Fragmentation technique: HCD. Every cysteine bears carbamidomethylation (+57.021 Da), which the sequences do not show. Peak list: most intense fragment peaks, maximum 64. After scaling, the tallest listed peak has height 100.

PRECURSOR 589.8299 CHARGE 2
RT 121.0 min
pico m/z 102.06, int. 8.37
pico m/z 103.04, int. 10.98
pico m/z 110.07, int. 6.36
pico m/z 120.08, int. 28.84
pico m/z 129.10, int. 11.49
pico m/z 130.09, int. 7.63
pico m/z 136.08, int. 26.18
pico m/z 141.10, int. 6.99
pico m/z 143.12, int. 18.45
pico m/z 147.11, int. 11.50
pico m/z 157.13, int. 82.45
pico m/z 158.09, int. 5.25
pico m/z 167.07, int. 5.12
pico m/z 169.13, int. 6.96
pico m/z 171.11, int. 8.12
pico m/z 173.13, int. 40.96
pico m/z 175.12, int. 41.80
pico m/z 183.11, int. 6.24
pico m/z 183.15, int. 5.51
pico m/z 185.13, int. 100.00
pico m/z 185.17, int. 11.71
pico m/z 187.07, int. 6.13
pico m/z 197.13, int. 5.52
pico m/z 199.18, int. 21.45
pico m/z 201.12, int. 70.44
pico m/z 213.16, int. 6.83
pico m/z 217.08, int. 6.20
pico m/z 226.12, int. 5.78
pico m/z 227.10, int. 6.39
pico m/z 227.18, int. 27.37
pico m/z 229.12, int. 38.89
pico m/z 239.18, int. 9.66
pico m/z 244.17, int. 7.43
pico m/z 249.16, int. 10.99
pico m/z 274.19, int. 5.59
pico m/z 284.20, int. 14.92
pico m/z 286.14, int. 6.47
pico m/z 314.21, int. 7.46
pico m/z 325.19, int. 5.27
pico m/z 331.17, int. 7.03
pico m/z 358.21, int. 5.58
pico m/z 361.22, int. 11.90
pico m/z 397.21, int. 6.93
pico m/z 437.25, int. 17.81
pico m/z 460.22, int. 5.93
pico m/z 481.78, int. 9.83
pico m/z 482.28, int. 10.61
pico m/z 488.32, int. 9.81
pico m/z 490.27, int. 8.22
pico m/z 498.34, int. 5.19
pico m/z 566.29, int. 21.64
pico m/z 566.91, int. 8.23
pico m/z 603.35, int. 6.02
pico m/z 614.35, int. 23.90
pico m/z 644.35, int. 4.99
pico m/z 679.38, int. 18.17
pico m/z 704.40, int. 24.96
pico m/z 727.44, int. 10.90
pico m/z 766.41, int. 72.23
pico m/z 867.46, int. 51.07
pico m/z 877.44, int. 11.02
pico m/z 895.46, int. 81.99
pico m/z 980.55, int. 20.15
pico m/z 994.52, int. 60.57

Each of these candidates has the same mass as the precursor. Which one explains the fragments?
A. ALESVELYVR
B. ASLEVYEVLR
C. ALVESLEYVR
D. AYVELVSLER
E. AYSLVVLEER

C; ALVESLEYVR. Count of matched b and y ions: 6 for A, 2 for B, 10 for C, 2 for D and 1 for E.

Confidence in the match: confident
Interpreted peaks:
y1	175.12
y2	274.19
y3	437.25
y4	566.29
y5	679.38
y6	766.41
y7	895.46
y8	994.52
b2	185.13
b3	284.20
y1-NH3	158.09
y7-H2O	877.44
a2	157.13
internal-SL-CO	173.13
internal-SL-H2O	183.11
internal-LV-CO	185.17
internal-SL	201.12
internal-LV	213.16
internal-ES	217.08
internal-VE	229.12
Imm-E	102.06
Imm-Y	136.08